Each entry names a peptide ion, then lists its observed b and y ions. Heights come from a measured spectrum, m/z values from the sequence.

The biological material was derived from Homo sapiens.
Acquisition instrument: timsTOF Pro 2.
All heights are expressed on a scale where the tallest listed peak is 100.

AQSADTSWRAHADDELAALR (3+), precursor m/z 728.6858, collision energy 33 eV
[
200.1030 (77.7) "b2"
430.2773 (22.3) "y4"
502.2332 (28.1) "b9 2+"
555.7805 (37.9) "y10 2+"
574.2467 (33.0) "b6"
606.2812 (35.9) "b11 2+"
641.7998 (23.3) "b12 2+"
669.3497 (29.1) "y12 2+"
672.4039 (9.7) "y6"
787.4308 (50.5) "y7"
805.9053 (24.3) "y14 2+"
856.4291 (75.7) "y15 2+"
902.4578 (25.2) "y8"
913.4086 (10.7) "b17 2+"
913.9426 (38.8) "y16 2+"
949.4612 (22.3) "y17 2+"
973.4949 (28.1) "y9"
992.9772 (100.0) "y18 2+"
1005.4692 (11.7) "b19 2+"
1181.5909 (9.7) "y11"
]

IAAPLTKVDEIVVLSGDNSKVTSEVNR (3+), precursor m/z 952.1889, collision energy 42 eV
[
388.2303 (18.7) "y3"
466.3024 (13.3) "b5"
519.7951 (33.3) "b10 2+"
567.2991 (38.7) "y10 2+"
604.3049 (29.3) "y5"
624.8126 (58.6) "y11 2+"
625.8714 (46.7) "b12 2+"
675.4056 (38.7) "b13 2+"
696.8393 (53.3) "y13 2+"
705.3526 (13.3) "y6"
753.3813 (34.7) "y14 2+"
794.5134 (34.7) "b8"
804.4210 (30.7) "y7"
1038.5830 (60.0) "b10"
1075.6069 (36.0) "b21 2+"
1080.5608 (53.3) "y20 2+"
1144.6083 (100.0) "y21 2+"
1195.1321 (14.7) "y22 2+"
1248.6179 (92.0) "y11"
1250.7355 (32.0) "b12"
1251.6741 (14.7) "y23 2+"
1300.2006 (26.7) "y24 2+"
1305.6393 (34.7) "y12"
1335.7191 (32.0) "y25 2+"
1392.6714 (32.0) "y13"
1462.8879 (40.0) "b14"
]

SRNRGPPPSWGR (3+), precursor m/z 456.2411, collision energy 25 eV
[
244.1404 (63.3) "b2"
257.6459 (100.0) "b4 2+"
334.6830 (56.7) "b6 2+"
350.1823 (43.3) "y6 2+"
398.7086 (45.6) "y7 2+"
475.2518 (53.3) "b9 2+"
505.2518 (80.0) "y4"
505.2700 (48.9) "y9 2+"
514.2844 (47.8) "b4"
562.2914 (30.0) "y10 2+"
568.2914 (13.3) "b10 2+"
596.8021 (25.6) "b11 2+"
602.3045 (72.2) "y5"
668.3587 (43.3) "b6"
699.3573 (35.5) "y6"
796.4100 (25.6) "y7"
853.4315 (12.2) "y8"
949.4962 (53.3) "b9"
]

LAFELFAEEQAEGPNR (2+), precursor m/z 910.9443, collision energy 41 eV
[
443.2361 (91.9) "y4"
461.2395 (61.3) "b4"
574.3235 (100.0) "b5"
643.3158 (45.2) "y6"
771.3744 (40.3) "y7"
792.4291 (16.1) "b7"
900.4170 (38.7) "y8"
921.4716 (17.7) "b8"
1247.5651 (43.6) "y11"
]